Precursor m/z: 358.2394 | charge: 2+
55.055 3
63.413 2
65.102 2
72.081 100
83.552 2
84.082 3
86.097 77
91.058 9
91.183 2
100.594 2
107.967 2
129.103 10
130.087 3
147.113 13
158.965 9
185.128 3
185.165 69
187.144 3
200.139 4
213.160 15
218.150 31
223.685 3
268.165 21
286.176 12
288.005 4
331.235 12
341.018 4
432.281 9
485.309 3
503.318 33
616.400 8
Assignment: VLATIAK [almost certain]
Mods: none
Calculated mass: 714.4640 Da
Precursor error: +0.4 ppm
Share of listed intensity explained: 90%
Bond coverage: 6 of 6
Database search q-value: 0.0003
Protein: HMA domain-containing protein (BJF96_g4090, A0A2J8FG10)
Location: 56-62
Organism: Verticillium dahliae
Neutral mass: 714.464 Da
Ions assigned:
ion	m/z
imm(V)	72.081
imm(K-NH3)	84.082
imm(L/I)	86.097
y1-H2O	129.103
y1-NH3	130.087
y1	147.113
int(LA)	185.128
a2	185.165
y2-H2O	200.139
b2	213.160
y2	218.150
int(LAT-H2O)	268.165
int(LAT)	286.176
y3	331.235
y4	432.281
y5-H2O	485.309
y5	503.318
y6	616.400

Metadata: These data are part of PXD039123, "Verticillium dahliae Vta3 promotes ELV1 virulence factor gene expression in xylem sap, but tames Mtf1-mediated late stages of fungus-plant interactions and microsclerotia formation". Species sampled: Verticillium dahliae JR2. Sample details: strain: JR2; material: mycelium; medium: potato dextrose medium; time: 5 days growth; extract: GFP-Trap pull-down eluate. The peptides result from digestion with trypsin. These spectra were measured on Q Exactive HF. Fragments with a clear isotope pattern were recalculated as singly charged ions.